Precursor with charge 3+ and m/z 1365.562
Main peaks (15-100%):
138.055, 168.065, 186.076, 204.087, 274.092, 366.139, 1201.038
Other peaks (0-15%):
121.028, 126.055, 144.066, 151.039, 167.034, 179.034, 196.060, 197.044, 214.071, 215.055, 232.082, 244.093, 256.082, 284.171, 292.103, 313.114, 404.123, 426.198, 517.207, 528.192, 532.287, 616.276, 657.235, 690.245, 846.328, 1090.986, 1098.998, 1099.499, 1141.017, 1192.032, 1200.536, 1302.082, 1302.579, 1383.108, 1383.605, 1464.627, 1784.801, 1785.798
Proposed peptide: DQC(+57.02)IVDDITYNVNDTFHK carrying about 1898 Da of N-glycan of unsettled composition
Estimated confidence: fairly confident
Precursor neutral mass: 4093.664 Da
Labelled peaks: oxonium HexNAc fragment 138.055 | oxonium HexNAc fragment 144.066 | oxonium HexNAc-2H2O 168.065 | oxonium HexNAc-H2O 186.076 | oxonium HexNAc 204.087 | b2+ 244.093 | oxonium NeuAc-H2O 274.092 | y2+ 284.171 | oxonium NeuAc 292.103 | oxonium HexHexNAc 366.139 | b3+ 404.123 | b4+ 517.207 | oxonium Hex2HexNAc 528.192 | y4+ 532.287 | b5+ 616.276 | oxonium HexHexNAcNeuAc 657.235 | b7+ 846.328 | Y0++ 1098.998 | Y0++ 13C 1099.499 | Y1++ 1200.536 | Y1++ 13C 1201.038 | Y2++ 1302.082 | Y3++ 1383.108 | Y3++ 13C 1383.605

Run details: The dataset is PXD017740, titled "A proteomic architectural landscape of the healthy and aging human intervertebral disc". Sample: Homo sapiens. Sample conditions: material: intervertebral disc; extract: 4M guanidine hydrochloride extract, tryptic peptides; fraction: high pH reversed-phase fraction 2. Proteolysis was carried out with trypsin. Acquired on Orbitrap Fusion Lumos with HCD.